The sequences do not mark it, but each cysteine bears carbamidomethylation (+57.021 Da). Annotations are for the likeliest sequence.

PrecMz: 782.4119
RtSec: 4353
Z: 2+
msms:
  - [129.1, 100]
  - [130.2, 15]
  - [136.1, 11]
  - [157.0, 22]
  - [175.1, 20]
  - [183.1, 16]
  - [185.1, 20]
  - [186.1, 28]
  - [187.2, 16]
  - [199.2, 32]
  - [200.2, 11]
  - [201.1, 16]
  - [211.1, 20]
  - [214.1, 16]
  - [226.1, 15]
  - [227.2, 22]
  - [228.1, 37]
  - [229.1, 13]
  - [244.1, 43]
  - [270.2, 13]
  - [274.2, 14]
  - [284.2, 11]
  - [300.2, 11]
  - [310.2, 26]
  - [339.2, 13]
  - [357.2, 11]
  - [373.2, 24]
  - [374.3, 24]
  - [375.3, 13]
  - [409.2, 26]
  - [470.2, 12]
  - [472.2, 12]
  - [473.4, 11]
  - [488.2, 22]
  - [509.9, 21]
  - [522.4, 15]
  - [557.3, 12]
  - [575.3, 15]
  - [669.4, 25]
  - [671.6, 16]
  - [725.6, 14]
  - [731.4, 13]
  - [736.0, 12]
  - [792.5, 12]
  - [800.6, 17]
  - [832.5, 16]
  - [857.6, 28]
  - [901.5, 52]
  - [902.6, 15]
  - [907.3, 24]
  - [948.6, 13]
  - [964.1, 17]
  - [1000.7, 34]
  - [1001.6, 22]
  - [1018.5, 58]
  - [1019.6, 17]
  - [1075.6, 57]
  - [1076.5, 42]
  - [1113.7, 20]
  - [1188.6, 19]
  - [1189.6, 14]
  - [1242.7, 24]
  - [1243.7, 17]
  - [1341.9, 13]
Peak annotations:
mz,ion
157.0,y1-H2O
175.1,y1
199.2,a2
227.2,b2
274.2,y2
284.2,b3
509.9,y8 2+
669.4,y11 2+
792.5,y6
1018.5,y8
1019.6,y8 iso1
Leading candidate: ILGFDPEKNFEVR
ID confidence: 0.99
Also possible: none in contention
Modifications: none; Molecular formula: C72H110N18O21; Calculated monoisotopic mass: 1562.8093 Da; Mass error: -0.0 ppm; Backbone bonds with an ion: 6 of 12; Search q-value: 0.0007; Protein's organism: Mycolicibacterium smegmatis; Stretches of unproven order: F4-D5, P6-E7, K8-E11

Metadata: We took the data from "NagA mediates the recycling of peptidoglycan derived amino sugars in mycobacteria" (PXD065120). Sample species: Mycolicibacterium smegmatis. Sample details: material: whole cells; medium: Middlebrook 7H9; time: mid-exponential phase (OD600 0.8); genotype: nagA deletion mutant. Protein digestion was performed with trypsin. Acquisition was done on Orbitrap Fusion. Fragment m/z values are accurate only to about 0.5.